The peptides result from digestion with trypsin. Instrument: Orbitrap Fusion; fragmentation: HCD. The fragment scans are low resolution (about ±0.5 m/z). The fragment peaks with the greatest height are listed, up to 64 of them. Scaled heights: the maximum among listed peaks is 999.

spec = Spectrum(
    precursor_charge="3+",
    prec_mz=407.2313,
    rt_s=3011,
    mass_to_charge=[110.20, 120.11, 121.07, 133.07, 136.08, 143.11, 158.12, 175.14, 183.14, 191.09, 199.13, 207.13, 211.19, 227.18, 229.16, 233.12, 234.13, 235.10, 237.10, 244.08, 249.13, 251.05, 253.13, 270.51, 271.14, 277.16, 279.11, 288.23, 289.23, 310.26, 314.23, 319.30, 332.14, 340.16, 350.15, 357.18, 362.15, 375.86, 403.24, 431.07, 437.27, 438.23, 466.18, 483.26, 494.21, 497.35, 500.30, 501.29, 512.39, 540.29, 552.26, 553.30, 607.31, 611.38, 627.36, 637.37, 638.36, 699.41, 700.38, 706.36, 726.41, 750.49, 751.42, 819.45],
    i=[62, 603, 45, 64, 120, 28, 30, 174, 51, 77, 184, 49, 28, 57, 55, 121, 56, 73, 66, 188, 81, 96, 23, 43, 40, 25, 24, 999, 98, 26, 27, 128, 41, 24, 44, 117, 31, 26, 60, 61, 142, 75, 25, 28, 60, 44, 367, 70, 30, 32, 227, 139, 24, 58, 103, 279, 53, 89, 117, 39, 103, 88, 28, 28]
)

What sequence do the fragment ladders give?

A precursor at m/z 407.2313 with charge 3+ means a neutral mass of 1218.672 Da.

y series | from C-terminus | start H2O + H+ (19.018):
y1 175.14: +156.12 = R
y2 288.23: +113.09 = L/I
y3 403.24: +115.01 = D
y4 500.30: +97.06 = P
y5 637.37: +137.07 = H
y6 750.49: +113.12 = L/I
Between the last y ion and the whole peptide (MH+): 469.19 = an open gap

Putting the steps together: <gap 469.19>LHPDLR. This is not a full sequence. L is written for L/I.

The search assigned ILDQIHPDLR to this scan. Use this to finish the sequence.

ILDQ weighs 469.254, for the gap of 469.19.
Its calculated mass is 1218.672 Da, and the precursor gives 1218.672.

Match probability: 0.99
Marked peaks: y2 = 288.23, y4 = 500.30, y5 = 637.37, a2 = 199.13, y1 = 175.14, y5 2+ = 319.30, y6 3+ or y4 2+ = 251.05, y6 = 750.49, y4 isotope = 501.29, immonium H = 110.20, y3 = 403.24, b2 = 227.18, y5 isotope = 638.36, y8 2+ = 497.35, y1-NH3 = 158.12, y6 isotope = 751.42, y4-NH3 = 483.26, a3 = 314.23, y6 2+ = 375.86